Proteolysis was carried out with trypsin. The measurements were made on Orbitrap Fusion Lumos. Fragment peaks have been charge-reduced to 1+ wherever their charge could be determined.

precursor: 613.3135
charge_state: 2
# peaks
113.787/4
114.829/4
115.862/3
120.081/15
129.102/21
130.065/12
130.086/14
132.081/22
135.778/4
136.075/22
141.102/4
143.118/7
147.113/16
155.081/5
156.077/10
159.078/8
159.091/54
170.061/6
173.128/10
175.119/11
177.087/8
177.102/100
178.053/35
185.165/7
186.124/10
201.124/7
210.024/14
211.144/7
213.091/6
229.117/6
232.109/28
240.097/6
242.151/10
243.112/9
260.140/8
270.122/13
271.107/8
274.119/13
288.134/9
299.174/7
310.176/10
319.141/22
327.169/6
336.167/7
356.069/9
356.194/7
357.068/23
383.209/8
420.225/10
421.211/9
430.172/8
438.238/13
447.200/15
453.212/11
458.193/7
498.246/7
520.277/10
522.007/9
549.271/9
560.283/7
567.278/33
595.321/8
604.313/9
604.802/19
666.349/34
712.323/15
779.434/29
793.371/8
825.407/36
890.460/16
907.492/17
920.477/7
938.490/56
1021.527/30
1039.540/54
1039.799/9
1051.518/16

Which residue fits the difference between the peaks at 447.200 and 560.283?
The gap is 113.083, which matches leucine or isoleucine (L/I), residue mass 113.084.

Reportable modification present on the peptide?
Yes, the peptide is modified: carbamidomethylation on the N-terminus.

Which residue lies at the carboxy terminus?
Residue: lysine (K).

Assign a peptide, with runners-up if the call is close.
(+57.02)-FNQLVEQYK
How sure: highly likely

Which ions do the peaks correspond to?
147.11 y1
310.18 y2
438.24 y3
567.28 y4
666.35 y5
779.43 y6
907.49 y7
1021.53 y8
319.14 b2
447.20 b3
560.28 b4
129.10 y1-H2O
130.09 y1-NH3
420.23 y3-H2O
421.21 y3-NH3
549.27 y4-H2O
890.46 y7-NH3
430.17 b3-NH3
177.10 a1
604.31 precursor-H2O^2
604.80 precursor-NH3^2
356.19 internal NQL
120.08 immonium F
136.08 immonium Y

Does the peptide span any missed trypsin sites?
No missed sites.

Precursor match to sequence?
The calculated m/z is 613.3142, so the error is -1.2 ppm.